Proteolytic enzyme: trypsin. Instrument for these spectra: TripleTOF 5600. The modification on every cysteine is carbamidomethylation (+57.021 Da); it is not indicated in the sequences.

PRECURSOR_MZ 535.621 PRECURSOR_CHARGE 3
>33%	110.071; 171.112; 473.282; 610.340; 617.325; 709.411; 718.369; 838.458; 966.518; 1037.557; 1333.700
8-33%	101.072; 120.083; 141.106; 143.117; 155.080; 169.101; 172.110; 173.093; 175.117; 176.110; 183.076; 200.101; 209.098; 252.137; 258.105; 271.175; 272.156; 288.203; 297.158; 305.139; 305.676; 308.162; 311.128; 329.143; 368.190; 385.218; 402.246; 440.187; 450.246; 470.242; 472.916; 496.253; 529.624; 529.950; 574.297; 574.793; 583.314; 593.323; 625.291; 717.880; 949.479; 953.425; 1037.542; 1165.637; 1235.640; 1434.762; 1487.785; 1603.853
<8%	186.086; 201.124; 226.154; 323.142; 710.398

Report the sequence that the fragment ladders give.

In neutral form, the 3+ precursor at m/z 535.621 has a mass of 1603.841 Da.

y ladder from the C-terminus, baseline water + proton = 19.018:
y1 175.117: +156.099 = R
y2 288.203: +113.086 = L/I
y3 402.246: +114.043 = N
y4 473.282: +71.036 = A
y5 610.340: +137.058 = H
y6 709.411: +99.071 = V
y7 838.458: +129.047 = E
y8 966.518: +128.060 = Q
y9 1037.542: +71.024 = A
y ion 1333.700: +296.158 = an unread stretch
y ion 1434.762: +101.062 = T
Delta (MH+ - last y): 170.09 = possibly A + V, or G + L/I

Series: b; read from: N-terminus; start: a proton (1.007):
b2 171.112: +170.105 = possibly A + V, or G + L/I
b3 272.156: +101.044 = T

So far the sequence reads (170.105 Da)T(296.158 Da)AQEVHANLR, with masses in place of the unread parts. Each L may be isoleucine.

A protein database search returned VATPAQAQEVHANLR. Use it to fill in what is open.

The gap of 170.105 is VA, calculated 170.106.
The gap of 296.158 is PAQ, calculated 296.148.
The peptide's calculated mass is 1603.843 Da.

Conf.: almost certain, 99%
Annotation:
y4+ 473.282
y12+ 1333.700
y5+ 610.340
y6+ 709.411
y8+ 966.518
imm H 110.071
y7+ 838.458
b2+ 171.112
y5-NH3++ 297.158
parent-H2O+++ 529.624
a2+ 143.117
y3+ 402.246
y1+ 175.117
y10-NH3++ 574.793
y13++ 717.880
y10++ 583.314
imm Q 101.072
y9+ 1037.542
internal AQE 329.143
y2+ 288.203
y13+ 1434.762
y5++ 305.676
internal PAQAQ 496.253
parent-NH3+++ 529.950
y2-NH3+ 271.175
internal AT-H2O 155.080
y3-NH3+ 385.218
y10-H2O++ 574.297
y5-NH3+ 593.323
internal AT 173.093
y8-NH3+ 949.479
y14-H2O+ 1487.785
b3+ 272.156
internal PAQAQE 625.291
internal AN 186.086